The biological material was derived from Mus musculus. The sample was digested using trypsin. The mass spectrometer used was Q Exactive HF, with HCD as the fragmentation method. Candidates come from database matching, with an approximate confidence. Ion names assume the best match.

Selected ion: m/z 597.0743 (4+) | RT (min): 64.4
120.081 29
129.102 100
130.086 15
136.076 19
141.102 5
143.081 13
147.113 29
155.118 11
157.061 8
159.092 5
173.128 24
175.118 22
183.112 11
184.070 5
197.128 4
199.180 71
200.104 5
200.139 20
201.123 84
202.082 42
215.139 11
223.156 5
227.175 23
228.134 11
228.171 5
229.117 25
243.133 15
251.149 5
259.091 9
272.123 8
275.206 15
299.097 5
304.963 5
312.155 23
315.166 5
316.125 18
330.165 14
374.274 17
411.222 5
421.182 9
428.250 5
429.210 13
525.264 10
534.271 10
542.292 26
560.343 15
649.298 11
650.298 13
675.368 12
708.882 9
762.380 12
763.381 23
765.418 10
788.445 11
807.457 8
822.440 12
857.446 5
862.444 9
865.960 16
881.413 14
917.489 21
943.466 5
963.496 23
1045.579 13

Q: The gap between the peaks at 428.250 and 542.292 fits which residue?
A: The gap comes to 114.042. The residue that fits is asparagine (N), residue mass 114.043.

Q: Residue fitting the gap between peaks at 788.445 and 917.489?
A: The residue matching the gap of 129.044 is glutamate (E), residue mass 129.043.

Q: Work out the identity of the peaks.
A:
- y1, 147.11
- y2, 275.21
- y3, 374.27
- y5, 560.34
- y6, 675.37
- y7, 788.45
- y8, 917.49
- y9, 1045.58
- y12^2, 708.88
- y13^2, 765.42
- y14^2, 822.44
- y15^2, 865.96
- b2, 227.18
- b4, 428.25
- b5, 542.29
- y1-H2O, 129.10
- y1-NH3, 130.09
- y15-NH3^2, 857.45
- b4-NH3, 411.22
- b5-NH3, 525.26
- a2, 199.18
- ISN internal, 315.17
- SNN internal, 316.13
- ISNN internal, 429.21

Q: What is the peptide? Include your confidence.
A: IISNNLSNIEELKEIDADVKK 99%
Likely co-fragmented peptide: DITVLDLGC(+57.02)GK [z=2] - b2 229.12, b3 330.17, y4 421.18, y5 534.27, y6 649.30, y7 762.38